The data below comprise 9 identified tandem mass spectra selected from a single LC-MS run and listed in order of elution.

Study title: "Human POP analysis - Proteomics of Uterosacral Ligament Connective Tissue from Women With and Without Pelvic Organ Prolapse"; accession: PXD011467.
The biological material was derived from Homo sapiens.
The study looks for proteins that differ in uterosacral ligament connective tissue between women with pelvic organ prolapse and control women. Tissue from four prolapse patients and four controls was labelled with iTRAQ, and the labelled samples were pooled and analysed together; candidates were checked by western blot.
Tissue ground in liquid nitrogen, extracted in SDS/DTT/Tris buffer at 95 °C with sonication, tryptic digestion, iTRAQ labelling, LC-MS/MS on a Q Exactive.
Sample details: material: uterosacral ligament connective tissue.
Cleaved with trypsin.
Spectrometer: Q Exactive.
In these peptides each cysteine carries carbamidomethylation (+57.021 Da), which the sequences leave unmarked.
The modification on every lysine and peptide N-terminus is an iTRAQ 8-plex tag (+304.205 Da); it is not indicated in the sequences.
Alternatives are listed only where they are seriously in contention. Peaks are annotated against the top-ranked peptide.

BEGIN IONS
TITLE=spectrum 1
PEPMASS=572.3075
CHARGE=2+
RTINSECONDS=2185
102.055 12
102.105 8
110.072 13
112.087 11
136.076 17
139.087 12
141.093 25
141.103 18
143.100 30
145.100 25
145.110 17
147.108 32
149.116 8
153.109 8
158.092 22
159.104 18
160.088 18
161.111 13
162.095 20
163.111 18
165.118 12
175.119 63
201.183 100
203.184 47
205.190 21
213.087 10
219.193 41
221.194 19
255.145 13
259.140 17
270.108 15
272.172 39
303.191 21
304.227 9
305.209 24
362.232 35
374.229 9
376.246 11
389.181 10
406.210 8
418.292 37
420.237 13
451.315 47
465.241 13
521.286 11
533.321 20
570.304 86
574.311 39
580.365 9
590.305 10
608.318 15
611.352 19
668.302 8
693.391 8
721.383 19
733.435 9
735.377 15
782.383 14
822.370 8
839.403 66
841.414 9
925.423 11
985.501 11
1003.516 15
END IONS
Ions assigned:
y1 +R	175.119
y4 +FFT	570.304
y6 +PD	782.383
b1 +G	362.232
b3 +PD	574.311
b4 +F	721.383
y1-NH3	158.092
y2-NH3	259.140
y3-NH3	406.210
y5-NH3	668.302
a4	693.391
imm(R-NH3)	112.087
Best match: GPDFFTR
Confidence: 90%
Competing matches: -
Formula: C46[13C]7H78N13[15N]O14; Bond coverage: 4 of 6; Taxon: Homo sapiens

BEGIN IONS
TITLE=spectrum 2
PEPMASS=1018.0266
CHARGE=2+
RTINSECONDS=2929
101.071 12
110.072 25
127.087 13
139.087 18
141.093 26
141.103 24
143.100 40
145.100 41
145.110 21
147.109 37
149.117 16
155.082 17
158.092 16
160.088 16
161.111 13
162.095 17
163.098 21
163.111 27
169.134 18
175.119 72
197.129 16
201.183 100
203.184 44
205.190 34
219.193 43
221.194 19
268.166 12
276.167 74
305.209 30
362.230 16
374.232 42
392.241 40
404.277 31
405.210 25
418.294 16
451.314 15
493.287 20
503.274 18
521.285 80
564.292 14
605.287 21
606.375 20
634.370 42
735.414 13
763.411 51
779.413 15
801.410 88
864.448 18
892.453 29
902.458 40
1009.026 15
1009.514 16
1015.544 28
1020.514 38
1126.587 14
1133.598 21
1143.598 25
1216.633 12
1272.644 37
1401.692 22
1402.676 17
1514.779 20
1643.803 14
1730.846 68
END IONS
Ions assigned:
y1 +R	175.119
y2 +T	276.167
y3 +E	405.210
y5 +AE	605.287
y7 +PV	801.410
y8 +T	902.458
y9 +L	1015.544
y10 +Q	1143.598
y11 +E	1272.644
y12 +E	1401.692
y13 +L	1514.779
y14 +E	1643.803
b1 +S	392.241
b2 +E	521.285
b3 +L	634.370
b4 +E	763.411
b5 +E	892.453
b6 +Q	1020.514
b7 +L	1133.598
y1-NH3	158.092
y10-NH3	1126.587
b2-H2O	503.274
b8-H2O	1216.633
a2	493.287
a3	606.375
a4	735.414
precursor-H2O++	1009.026
precursor-NH3++	1009.514
internal-PV-CO	169.134
internal-PV	197.129
internal-PVA	268.166
imm(Q)	101.071
Best match: SELEEQLTPVAEETR
Confidence: 99%
Competing matches: -
Formula: C79[13C]7H143N22[15N]O33; Bond coverage: 12 of 14; Taxon: Homo sapiens

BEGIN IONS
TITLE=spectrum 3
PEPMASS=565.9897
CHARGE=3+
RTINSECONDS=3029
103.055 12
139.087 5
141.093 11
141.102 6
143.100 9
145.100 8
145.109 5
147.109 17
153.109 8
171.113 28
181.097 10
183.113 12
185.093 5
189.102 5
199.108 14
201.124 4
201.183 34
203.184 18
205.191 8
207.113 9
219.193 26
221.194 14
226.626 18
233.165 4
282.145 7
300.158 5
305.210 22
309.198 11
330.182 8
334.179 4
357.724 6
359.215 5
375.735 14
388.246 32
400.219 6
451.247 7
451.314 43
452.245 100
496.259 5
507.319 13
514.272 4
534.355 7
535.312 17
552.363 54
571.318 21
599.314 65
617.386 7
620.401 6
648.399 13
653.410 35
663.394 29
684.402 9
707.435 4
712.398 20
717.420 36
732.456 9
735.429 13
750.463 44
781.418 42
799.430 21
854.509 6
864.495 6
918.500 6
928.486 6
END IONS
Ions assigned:
y1 +K	451.314
y2 +T	552.363
y3 +T	653.410
y4 +P	750.463
y4++	375.735
b1 +M(ox)	452.245
b2 +F	599.314
b3 +L	712.398
b4 +S	799.430
y2-H2O	534.355
y4-H2O	732.456
b2-CH4SO	535.312
b3-CH4SO	648.399
b4-CH4SO	735.429
b4-H2O	781.418
b5-H2O	928.486
a2	571.318
a3	684.402
internal-PT-CO	171.113
internal-PT-H2O	181.097
internal-LS-H2O	183.113
internal-PT	199.108
internal-LS	201.124
intact tag	305.210
Best match: M(ox)FLSFPTTK
Confidence: 99%
Competing matches: -
Formula: C65[13C]14H126N16[15N]2O20S; Bond coverage: 8 of 8

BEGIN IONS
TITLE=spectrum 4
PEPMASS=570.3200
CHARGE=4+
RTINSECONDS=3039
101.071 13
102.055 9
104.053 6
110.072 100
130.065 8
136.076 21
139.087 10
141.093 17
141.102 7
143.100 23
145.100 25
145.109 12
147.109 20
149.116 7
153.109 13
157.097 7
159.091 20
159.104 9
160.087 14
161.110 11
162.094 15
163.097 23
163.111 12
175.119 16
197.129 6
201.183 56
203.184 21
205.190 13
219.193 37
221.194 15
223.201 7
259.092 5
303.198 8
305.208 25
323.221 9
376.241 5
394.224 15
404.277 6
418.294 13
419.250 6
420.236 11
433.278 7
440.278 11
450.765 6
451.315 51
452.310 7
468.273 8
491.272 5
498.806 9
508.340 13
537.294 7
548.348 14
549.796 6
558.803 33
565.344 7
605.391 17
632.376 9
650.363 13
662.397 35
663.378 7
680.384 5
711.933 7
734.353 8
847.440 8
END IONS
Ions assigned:
y1 +K	451.315
y3 +DN	680.384
b2 +TM	537.294
b4++ +LH	394.224
b5++ +L	450.765
b7++ +TD	558.803
b3-H2O	632.376
b7-H2O++	549.796
imm(Q)	101.071
imm(M)	104.053
imm(H)	110.072
intact tag	305.208
Best match: TMLHLTDIQLQDNK
Confidence: 90%
Competing matches: -
Formula: C85[13C]14H168N26[15N]2O30S; Bond coverage: 6 of 13; Taxon: Homo sapiens

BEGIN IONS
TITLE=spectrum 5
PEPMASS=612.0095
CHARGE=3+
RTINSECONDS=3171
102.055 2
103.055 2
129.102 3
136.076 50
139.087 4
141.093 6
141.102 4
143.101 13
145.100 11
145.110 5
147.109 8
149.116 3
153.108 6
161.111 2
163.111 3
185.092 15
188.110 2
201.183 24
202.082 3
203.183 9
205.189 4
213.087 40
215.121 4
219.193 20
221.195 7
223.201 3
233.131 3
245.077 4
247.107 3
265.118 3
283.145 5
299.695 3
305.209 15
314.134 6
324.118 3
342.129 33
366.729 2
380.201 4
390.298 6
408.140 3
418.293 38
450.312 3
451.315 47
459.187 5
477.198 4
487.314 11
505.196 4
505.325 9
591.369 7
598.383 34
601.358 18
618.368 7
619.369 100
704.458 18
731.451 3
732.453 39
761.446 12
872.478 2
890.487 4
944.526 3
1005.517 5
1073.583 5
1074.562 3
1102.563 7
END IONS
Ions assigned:
y1 +K	451.315
y2 +F	598.383
y2++	299.695
y3 +Y	761.446
y4 +E	890.487
y5 +D	1005.517
y6 +P	1102.563
b1 +I	418.293
b2 +S	505.325
b3 +N	619.369
b4 +I	732.453
b6 +PD	944.526
y4-H2O	872.478
b2-H2O	487.314
b3-H2O	601.358
a1	390.298
a3	591.369
a4	704.458
internal-PD-CO	185.092
internal-SN	202.082
internal-PD	213.087
internal-DE	245.077
internal-PDE-H2O	324.118
internal-PDE	342.129
internal-DEY	408.140
imm(E)	102.055
imm(Y)	136.076
intact tag	305.209
Best match: ISNIPDEYFK
Confidence: 99%
Competing matches: -
Formula: C71[13C]14H132N18[15N]2O24; Bond coverage: 9 of 9; Taxon: Homo sapiens

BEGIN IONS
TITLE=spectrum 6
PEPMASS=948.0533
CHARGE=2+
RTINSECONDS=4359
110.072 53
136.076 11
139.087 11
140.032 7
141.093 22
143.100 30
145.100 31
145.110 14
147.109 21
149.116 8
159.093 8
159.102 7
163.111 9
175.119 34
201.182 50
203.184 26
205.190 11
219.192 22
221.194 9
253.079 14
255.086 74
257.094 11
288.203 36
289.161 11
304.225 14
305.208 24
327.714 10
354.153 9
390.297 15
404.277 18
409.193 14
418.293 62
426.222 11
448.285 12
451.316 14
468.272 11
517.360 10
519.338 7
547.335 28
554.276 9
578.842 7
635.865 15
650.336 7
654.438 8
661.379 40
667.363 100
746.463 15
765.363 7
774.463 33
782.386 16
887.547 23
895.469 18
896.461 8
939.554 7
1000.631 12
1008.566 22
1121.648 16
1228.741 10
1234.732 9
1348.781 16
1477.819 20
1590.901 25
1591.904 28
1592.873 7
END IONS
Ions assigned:
y1 +R	175.119
y2 +N	289.161
y3 +H	426.222
y4 +Q	554.276
y5 +L	667.363
y6 +D	782.386
y7 +L	895.469
y8 +L	1008.566
y9 +L	1121.648
y10 +L	1234.732
y11 +N	1348.781
y12 +E	1477.819
b1 +L	418.293
b2 +E	547.335
b3 +N	661.379
b4 +L	774.463
b5 +L	887.547
b6 +L	1000.631
b8 +LD	1228.741
y3-NH3	409.193
y5-NH3	650.336
y6-NH3	765.363
a1	390.297
a2	519.338
a4	746.463
precursor-NH3++	939.554
imm(H)	110.072
Best match: LENLLLLDLQHNR
Confidence: 99%
Competing matches: -
Formula: C77[13C]7H143N24[15N]O24; Bond coverage: 12 of 12; Taxon: Homo sapiens

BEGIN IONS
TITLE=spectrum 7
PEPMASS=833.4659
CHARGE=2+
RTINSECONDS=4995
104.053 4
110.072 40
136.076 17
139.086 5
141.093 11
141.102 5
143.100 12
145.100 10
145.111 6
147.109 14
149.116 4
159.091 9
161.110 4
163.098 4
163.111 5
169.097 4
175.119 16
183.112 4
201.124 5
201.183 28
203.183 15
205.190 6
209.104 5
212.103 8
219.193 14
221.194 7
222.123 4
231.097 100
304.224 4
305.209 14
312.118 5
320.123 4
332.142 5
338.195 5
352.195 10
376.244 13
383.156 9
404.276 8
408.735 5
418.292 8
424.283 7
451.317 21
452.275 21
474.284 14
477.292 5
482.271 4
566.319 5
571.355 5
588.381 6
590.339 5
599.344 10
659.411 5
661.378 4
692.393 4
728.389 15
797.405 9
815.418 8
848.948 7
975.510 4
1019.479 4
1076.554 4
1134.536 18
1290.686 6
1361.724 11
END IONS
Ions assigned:
y1 +R	175.119
y3 +WL	474.284
y8	975.510
y9 +T	1076.554
y11 +TL	1290.686
b1 +A	376.244
b2 +T	477.292
imm(M)	104.053
imm(W)	159.091
Best match: ATLTLAMADWLR
Confidence: 90%
Competing matches: -
Formula: C68[13C]7H124N19[15N]O20S; Bond coverage: 6 of 11; Taxon: Homo sapiens

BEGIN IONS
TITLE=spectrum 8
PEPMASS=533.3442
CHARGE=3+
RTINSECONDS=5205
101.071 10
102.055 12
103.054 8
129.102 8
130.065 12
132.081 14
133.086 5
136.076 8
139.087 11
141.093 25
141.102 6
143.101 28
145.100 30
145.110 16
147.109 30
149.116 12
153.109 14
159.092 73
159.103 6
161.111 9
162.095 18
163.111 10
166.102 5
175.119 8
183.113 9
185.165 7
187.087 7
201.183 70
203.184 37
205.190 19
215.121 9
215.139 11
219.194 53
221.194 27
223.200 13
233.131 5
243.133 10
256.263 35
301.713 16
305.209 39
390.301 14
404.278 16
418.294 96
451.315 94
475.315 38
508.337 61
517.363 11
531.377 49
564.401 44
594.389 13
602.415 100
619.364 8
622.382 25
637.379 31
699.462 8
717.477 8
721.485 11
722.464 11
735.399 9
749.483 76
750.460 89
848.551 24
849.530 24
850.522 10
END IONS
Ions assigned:
y1 +K	451.315
y2 +G	508.337
y3 +E	637.379
y4 +L	750.460
y5 +V	849.530
b1 +I	418.294
b2 +I	531.377
b3 +A	602.415
b4 +F	749.483
b5 +V	848.551
y3-H2O	619.364
a1	390.301
a4	721.485
internal-LE-CO	215.139
internal-LE	243.133
imm(E)	102.055
intact tag	305.209
Best match: IIAFVLEGK
Confidence: 99%
Competing matches: -
Formula: C62[13C]14H128N16[15N]2O18; Bond coverage: 8 of 8; Taxon: Homo sapiens

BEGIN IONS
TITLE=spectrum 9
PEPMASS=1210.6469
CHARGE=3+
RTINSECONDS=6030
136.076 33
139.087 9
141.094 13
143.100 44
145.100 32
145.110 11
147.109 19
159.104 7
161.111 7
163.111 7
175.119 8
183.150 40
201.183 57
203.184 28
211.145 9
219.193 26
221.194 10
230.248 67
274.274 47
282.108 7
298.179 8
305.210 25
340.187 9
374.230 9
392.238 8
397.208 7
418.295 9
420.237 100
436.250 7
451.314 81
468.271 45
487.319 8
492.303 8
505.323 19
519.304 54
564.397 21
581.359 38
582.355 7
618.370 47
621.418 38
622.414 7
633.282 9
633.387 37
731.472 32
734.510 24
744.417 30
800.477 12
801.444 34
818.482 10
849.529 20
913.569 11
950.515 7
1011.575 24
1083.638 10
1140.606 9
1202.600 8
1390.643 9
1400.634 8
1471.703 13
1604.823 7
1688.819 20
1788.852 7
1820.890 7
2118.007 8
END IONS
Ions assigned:
y1 +K	451.314
y2 +I	564.397
y3 +G	621.418
y4 +L	734.510
y5 +D	849.529
y7 +AY	1083.638
b1 +Y	468.271
b2 +I	581.359
b3 +Y	744.417
b4 +G	801.444
b6 +PI	1011.575
b7 +E	1140.606
b11	1604.823
internal-GPIE	397.208
imm(Y)	136.076
intact tag	305.210
Best match: YIYGPIESTIYPISGSSLDWAYDLGIK
Confidence: 99%
Competing matches: -
Formula: C157[13C]14H257N35[15N]2O49; Bond coverage: 13 of 26; Taxon: Homo sapiens